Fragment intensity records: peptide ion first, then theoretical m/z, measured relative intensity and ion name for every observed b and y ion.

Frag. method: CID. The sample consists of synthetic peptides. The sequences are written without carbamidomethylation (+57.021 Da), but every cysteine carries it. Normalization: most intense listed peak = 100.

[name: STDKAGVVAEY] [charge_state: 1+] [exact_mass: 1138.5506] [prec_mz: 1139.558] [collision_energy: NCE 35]
mz,Int.,ion
432.21,4,b(4)
481.23,2,y(4)
503.25,13,b(5)
560.27,4,b(6)
637.32,2,y(6)
659.34,34,b(7)
708.36,2,y(7)
758.40,44,b(8)
829.44,28,b(9)
836.45,13,y(8)
951.48,6,y(9)
958.48,100,b(10)

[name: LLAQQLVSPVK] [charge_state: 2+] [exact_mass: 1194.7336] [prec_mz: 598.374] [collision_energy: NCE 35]
mz,Int.,ion
227.18,12,b(2)
298.21,3,b(3)
343.23,22,y(3)
426.27,3,b(4)
430.27,100,y(4)
449.77,2,y(8)²⁺
485.29,15,y(9)²⁺
529.33,19,y(5)
541.83,3,y(10)²⁺
554.33,7,b(5)
642.42,12,y(6)
667.41,10,b(6)
766.48,58,b(7)
770.48,17,y(7)
853.51,12,b(8)
898.54,14,y(8)
969.57,50,y(9)
1049.64,11,b(10)
1082.66,2,y(10)

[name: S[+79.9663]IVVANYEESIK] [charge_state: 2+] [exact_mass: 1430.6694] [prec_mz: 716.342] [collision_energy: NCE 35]
mz,Int.,ion
260.20,1,y(2)
281.09,8,b(2)
347.23,7,y(3)
380.16,55,b(3)
441.71,62,y(7)²⁺
476.27,9,y(4)
477.23,3,y(8)²⁺
479.23,20,b(4)
526.77,3,y(9)²⁺
550.26,7,b(5)
576.30,22,y(10)²⁺
605.31,13,y(5)
632.84,1,y(11)²⁺
664.31,2,b(6)
768.38,18,y(6)
827.37,3,b(7)
882.42,47,y(7)
953.46,100,y(8)
956.41,1,b(8)
1052.53,93,y(9)
1151.59,16,y(10)
1285.57,2,b(11)

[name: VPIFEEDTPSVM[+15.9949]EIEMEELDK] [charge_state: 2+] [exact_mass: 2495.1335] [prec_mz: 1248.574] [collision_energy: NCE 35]
mz,Int.,ion
457.28,2,b(4)
504.27,4,y(4)
586.32,5,b(5)
633.31,6,y(5)
715.37,7,b(6)
764.35,7,y(6)
783.36,2,y(13)²⁺
830.39,29,b(7)
833.88,3,y(14)²⁺
893.39,16,y(7)
931.44,18,b(8)
1006.48,5,y(8)
1028.49,2,b(9)
1093.97,2,y(18)²⁺
1115.53,5,b(10)
1135.52,12,y(9)
1199.04,10,y(20)²⁺
1214.59,10,b(11)
1282.55,16,y(10)
1361.63,3,b(12)
1381.62,5,y(11)
1468.65,7,y(12)
1490.67,2,b(13)
1565.71,100,y(13)
1603.76,10,b(14)
1666.76,27,y(14)
1732.80,4,b(15)
1781.78,14,y(15)
1863.84,3,b(16)
1910.82,10,y(16)
1992.88,2,b(17)

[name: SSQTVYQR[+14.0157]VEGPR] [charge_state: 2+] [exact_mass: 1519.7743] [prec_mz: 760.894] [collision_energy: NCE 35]
mz,Int.,ion
272.17,2,y(2)
303.13,3,b(3)
329.19,49,y(3)
364.21,2,y(6)²⁺
404.18,7,b(4)
428.24,2,y(7)²⁺
458.24,12,y(4)
503.25,6,b(5)
509.78,5,y(8)²⁺
532.28,11,b(9)²⁺
557.30,18,y(5)
559.31,8,y(9)²⁺
609.83,6,y(10)²⁺
625.31,2,b(11)²⁺
666.31,3,b(6)
673.84,9,b(12)²⁺
717.38,20,y(12)²⁺
727.42,11,y(6)
855.48,2,y(7)
964.48,5,b(8)
1018.54,6,y(8)
1063.55,8,b(9)
1192.60,100,b(10)
1218.66,1,y(10)
1249.62,11,b(11)
1346.67,4,b(12)